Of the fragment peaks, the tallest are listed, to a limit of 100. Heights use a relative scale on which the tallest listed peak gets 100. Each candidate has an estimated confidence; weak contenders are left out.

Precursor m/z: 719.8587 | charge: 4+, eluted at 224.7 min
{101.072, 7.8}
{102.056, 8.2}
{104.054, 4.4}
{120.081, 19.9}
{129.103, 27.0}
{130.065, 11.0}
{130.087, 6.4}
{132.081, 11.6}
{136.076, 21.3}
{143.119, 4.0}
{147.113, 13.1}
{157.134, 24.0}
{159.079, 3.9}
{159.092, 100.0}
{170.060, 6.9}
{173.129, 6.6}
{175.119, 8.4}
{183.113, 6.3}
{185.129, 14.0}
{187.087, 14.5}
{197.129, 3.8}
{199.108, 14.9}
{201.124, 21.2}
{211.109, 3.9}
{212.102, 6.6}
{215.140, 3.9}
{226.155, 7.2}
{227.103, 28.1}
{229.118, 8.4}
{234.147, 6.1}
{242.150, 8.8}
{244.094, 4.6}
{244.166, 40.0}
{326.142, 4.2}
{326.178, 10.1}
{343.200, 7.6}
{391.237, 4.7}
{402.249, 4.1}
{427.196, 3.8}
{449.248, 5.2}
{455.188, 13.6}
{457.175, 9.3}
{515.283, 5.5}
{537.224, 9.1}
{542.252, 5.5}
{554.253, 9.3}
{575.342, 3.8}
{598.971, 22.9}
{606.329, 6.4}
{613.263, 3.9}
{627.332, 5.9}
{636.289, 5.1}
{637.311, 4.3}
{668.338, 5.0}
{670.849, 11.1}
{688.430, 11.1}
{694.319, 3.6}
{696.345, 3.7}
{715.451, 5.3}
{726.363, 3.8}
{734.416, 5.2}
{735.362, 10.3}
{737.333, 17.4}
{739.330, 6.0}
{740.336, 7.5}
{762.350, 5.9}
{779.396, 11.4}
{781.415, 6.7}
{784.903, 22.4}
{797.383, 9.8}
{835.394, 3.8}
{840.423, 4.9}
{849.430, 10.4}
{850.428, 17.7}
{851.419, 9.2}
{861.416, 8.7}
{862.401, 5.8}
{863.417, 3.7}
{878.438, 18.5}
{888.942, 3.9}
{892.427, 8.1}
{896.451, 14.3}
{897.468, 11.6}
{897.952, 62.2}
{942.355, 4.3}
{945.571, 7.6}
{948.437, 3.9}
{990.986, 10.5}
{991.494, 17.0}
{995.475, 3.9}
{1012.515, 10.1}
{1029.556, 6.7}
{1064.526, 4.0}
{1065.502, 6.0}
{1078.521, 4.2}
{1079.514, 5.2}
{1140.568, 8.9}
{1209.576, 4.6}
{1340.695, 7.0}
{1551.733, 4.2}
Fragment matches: y1 (147.113); y2 (244.166); y3 (391.237); y5 (606.329); y6 (734.416); y7(2+) (449.248); y8 (1012.515); y9 (1140.568); y10(2+) (627.332); y11 (1340.695); y11(2+) (670.849); y12(2+) (735.362); y13(2+) (784.903); y14(2+) (849.430); y15(2+) (897.952); y15(3+) (598.971); y16(2+) (990.986); b2 (185.129); b3 (242.150); b4 (343.200); b7 (668.338); b8 (797.383); b9 (896.451); y1-H2O (129.103); y1-NH3 (130.087); y2-H2O (226.155); y8-NH3 (995.475); y12-H2O(2+) (726.363); y14-H2O(2+) (840.423); y15-H2O(2+) (888.942); b9-H2O (878.438); b10-H2O (1064.526); b10-NH3 (1065.502); a2 (157.134); internal GT (159.079); internal SL-CO (173.129); internal SL-H2O (183.113); internal TP (199.108); internal SL (201.124); internal EV-H2O (211.109); internal PN (212.102); internal PE (227.103); internal EV (229.118); internal NE (244.094); internal TPNN (427.196); internal PNNE (455.188); internal PNNEVW (740.336); imm. Q (101.072); imm. E (102.056); imm. F (120.081); imm. Y (136.076); imm. W (159.092); y16(2+) isotope (991.494)
Top candidate: ALGTPNNEVWPEVESLQDYKNTFPK (0.99)
Modified residues: none; Calculated mass: 2875.4028 Da; Precursor error: +1.0 ppm; Explained intensity: 69%; Cleavages seen: 20 of 24; Organism: Homo sapiens; Precursor neutral mass: 2875.406 Da

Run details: Derived from Homo sapiens. The sample: material: cell line; strain: PEO1. Proteins were digested with trypsin. Fragmentation method: HCD.